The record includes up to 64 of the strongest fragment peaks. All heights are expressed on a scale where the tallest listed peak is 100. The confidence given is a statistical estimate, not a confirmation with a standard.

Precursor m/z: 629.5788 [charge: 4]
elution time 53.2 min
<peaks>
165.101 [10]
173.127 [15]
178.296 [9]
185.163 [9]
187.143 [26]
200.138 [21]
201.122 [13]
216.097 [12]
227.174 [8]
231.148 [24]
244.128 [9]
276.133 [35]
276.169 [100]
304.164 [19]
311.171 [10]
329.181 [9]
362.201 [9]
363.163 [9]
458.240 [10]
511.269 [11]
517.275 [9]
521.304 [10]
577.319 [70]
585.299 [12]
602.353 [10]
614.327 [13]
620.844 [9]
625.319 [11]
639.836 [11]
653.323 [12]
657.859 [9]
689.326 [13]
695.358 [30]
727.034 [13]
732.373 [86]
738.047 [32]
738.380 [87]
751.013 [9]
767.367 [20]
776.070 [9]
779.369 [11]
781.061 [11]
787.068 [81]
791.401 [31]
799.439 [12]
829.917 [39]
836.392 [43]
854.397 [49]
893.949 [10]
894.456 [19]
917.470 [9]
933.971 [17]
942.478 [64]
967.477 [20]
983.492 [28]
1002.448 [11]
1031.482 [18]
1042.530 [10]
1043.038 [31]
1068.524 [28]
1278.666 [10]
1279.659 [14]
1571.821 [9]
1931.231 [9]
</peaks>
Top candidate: [+57.0215]-VFQSLPHENKPLTLSNYQTNK
Assignment confidence: fair, 80%
Precursor neutral mass: 2514.286 Da
Peak identities: 276.169 a2, 787.068 y20 3+, 942.478 y16 2+, 854.397 y7, 836.392 y7-H2O, 276.133 FQ internal, 738.047 y19 3+, 695.358 y18 3+, 1068.524 y9, 767.367 y6, 967.477 y8, 894.456 y15 2+ M+1, 304.164 b2, 933.971 y16-NH3 2+, 173.127 SL-CO internal, 1279.659 y11 M+1, 201.122 SL internal, 614.327 b5-H2O, 216.097 QS internal, 653.323 y5, 639.836 y11 2+, 625.319 precursor-NH3 4+, 893.949 y15 2+, 1278.666 y11, 311.171 QSL-H2O internal, 1042.530 y18 2+, 244.128 y2-NH3, 363.163 FQS internal, 329.181 QSL internal, 362.201 y3

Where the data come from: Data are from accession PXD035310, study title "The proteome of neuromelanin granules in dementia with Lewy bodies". This one is from Homo sapiens. Proteins were digested with trypsin. Tandem mass spectra were obtained on Orbitrap Fusion Lumos by means of HCD fragmentation.